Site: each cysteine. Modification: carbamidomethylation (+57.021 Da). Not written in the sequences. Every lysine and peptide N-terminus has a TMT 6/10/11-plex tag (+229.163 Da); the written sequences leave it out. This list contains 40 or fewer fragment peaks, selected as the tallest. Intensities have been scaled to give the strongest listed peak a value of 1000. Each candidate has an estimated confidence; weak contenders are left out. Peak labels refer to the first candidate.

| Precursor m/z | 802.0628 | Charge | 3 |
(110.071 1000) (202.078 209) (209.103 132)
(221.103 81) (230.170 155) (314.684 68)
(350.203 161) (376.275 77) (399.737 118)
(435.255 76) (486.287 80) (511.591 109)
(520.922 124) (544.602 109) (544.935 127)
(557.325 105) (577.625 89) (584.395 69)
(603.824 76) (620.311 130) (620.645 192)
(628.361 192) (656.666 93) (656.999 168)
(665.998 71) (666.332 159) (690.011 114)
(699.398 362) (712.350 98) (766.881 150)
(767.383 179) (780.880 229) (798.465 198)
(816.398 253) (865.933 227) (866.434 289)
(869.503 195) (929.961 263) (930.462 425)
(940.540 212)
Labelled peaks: b3 +NAA (486.287) | b4 +A (557.325) | b5 +A (628.361) | b6 +A (699.398) | b7 +V (798.465) | b8 +A (869.503) | b9 +A (940.540) | b11++ +HE (603.824) | b13++ +CG (712.350) | b14++ +H (780.880) | b15++ +A (816.398) | b16++ +V (865.933) | b17++ +Q (929.961) | internal AH (209.103) | immonium H (110.071) | whole tag (230.170) | b16++ isotope (866.434) | b17++ isotope (930.462)
Peptide: NAAAAAVAAHECGHAVQHAVGY - confident, 99%
Modified residues: only the fixed ones | Theoretical neutral mass: 2403.1705 Da | Precursor error: -1.6 ppm | Peptide ends: one end was not made by the enzyme | Order not shown by the fragments: N1-A3, H10-E11, C12-G13, H18-Y22

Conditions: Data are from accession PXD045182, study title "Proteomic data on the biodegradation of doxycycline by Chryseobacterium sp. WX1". Sample species: Chryseobacterium sp. P567. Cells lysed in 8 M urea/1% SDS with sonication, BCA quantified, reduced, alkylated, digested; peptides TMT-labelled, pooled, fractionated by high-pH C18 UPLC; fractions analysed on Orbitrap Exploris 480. Conditions of this sample: strain: WX1; material: cells; time: 24 h; medium: doxycycline degradation medium. Protease for the digest: trypsin. Mass spectrometer: Orbitrap Exploris 480. Fragmentation method: HCD.